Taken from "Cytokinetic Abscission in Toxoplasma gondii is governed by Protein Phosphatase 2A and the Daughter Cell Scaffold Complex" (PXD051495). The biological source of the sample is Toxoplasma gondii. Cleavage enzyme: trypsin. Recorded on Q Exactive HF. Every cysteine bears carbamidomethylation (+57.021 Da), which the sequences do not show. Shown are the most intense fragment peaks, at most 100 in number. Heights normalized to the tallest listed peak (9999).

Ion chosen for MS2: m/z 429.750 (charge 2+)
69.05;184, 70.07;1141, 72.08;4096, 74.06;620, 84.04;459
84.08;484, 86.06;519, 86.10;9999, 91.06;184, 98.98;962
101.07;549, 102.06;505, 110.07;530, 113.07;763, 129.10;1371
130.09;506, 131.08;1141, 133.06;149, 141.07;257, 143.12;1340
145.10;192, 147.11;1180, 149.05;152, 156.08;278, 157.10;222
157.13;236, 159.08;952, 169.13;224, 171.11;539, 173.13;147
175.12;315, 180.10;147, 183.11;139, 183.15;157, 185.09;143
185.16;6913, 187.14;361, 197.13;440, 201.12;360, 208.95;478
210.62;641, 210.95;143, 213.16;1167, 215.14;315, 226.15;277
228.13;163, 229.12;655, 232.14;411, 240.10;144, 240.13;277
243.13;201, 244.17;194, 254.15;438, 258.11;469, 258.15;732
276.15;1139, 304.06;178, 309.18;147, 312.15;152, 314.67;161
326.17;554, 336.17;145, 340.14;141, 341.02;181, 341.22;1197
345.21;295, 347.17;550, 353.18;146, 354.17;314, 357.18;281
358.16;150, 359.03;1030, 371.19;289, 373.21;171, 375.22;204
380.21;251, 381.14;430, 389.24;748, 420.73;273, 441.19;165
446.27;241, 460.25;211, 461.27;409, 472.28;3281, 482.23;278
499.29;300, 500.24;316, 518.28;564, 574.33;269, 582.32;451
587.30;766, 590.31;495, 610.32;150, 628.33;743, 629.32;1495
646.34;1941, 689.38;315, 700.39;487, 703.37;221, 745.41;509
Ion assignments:
mz,ion
147.11,y1
276.15,y2
389.24,y3
518.28,y4
646.34,y5
745.41,y6
373.21,y6++
213.16,b2
341.22,b3
129.10,y1-H2O
130.09,y1-NH3
258.15,y2-H2O
628.33,y5-H2O
629.32,y5-NH3
314.67,y5-H2O++
185.16,a2
215.14,internal EL-CO
228.13,internal VQ
240.10,internal QE-H2O
243.13,internal EL
258.11,internal QE
353.18,internal QEL-H2O
357.18,internal VQE
371.19,internal QEL
500.24,internal QELE
72.08,imm V
84.04,imm E-H2O
84.08,imm K-NH3
86.10,imm L/I
101.07,imm Q
102.06,imm E
Candidates: {"LVQELEK": 0.98}
PTMs: none
Bond coverage: 6 of 6
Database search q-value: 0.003
Looks chimeric with: GTLDPVEK, 2+, precursor 429.73. Ions: b2 159.08, y3 375.22, y4 472.28, y5 587.30, y6 700.39